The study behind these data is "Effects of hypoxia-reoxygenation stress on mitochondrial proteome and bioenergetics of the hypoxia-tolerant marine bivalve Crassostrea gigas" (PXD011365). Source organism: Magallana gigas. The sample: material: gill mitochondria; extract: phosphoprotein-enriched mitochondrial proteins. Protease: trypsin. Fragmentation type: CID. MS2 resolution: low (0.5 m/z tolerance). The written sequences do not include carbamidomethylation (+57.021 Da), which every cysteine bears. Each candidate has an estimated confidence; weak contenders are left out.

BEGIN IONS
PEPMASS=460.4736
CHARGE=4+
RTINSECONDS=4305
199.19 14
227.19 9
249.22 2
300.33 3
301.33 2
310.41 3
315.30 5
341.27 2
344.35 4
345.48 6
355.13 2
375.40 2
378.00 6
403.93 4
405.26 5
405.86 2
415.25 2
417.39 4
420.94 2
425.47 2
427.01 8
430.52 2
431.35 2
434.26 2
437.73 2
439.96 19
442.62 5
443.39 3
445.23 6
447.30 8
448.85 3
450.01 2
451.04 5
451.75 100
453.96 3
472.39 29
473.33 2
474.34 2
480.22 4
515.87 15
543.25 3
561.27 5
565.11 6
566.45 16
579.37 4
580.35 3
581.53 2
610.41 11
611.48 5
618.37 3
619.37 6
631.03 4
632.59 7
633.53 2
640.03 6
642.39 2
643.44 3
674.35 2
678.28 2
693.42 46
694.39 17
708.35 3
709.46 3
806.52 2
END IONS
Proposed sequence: KMDVSFTSPVFHSSNR
Chance of being right: 0.80
Identified fragments: {"472.39": "y8++", "515.87": "y9++", "566.45": "y10++", "561.27": "b5+", "708.35": "b6+", "448.85": "b8++", "445.23": "y4-H2O+", "543.25": "b5-H2O+", "439.96": "b8-H2O++"}